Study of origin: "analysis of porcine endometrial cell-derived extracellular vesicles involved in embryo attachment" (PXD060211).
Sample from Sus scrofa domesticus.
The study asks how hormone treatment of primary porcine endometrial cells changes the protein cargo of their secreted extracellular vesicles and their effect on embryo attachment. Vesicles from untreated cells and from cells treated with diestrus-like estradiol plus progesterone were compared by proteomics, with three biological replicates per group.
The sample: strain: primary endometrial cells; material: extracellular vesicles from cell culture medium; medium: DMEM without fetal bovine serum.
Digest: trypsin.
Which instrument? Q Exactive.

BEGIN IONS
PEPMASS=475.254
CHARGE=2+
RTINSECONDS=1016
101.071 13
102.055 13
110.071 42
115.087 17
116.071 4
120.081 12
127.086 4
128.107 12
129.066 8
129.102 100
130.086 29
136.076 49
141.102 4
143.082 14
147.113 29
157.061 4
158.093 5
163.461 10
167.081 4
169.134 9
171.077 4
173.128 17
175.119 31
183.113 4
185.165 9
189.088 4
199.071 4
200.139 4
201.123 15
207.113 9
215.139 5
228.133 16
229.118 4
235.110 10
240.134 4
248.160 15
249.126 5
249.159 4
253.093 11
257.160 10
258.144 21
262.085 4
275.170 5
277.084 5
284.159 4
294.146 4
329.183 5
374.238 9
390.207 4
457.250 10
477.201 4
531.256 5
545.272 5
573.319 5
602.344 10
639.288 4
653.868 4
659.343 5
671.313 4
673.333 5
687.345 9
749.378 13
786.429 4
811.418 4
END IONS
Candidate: VTM[Oxidation]EVVQK
Confidence: 99%
Also possible: none in contention
Modified residues: oxidation on M3 | Formula: C40H72N10O14S | Calculated monoisotopic mass: 948.4950 Da | Bond coverage: 6 of 7 | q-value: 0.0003 | Observed mass: 948.493 Da
What each peak is: 101.071: immonium Q, 102.055: immonium E, 129.102: y1-H2O, 130.086: y1-NH3, 147.113: y1, 173.128: a2, 183.113: b2-H2O, 201.123: b2, 257.160: y2-H2O, 258.144: y2-NH3, 275.170: y2, 284.159: b3-CH4SO, 374.238: y3, 477.201: b4, 602.344: y5, 749.378: y6, 786.429: y7-CH4SO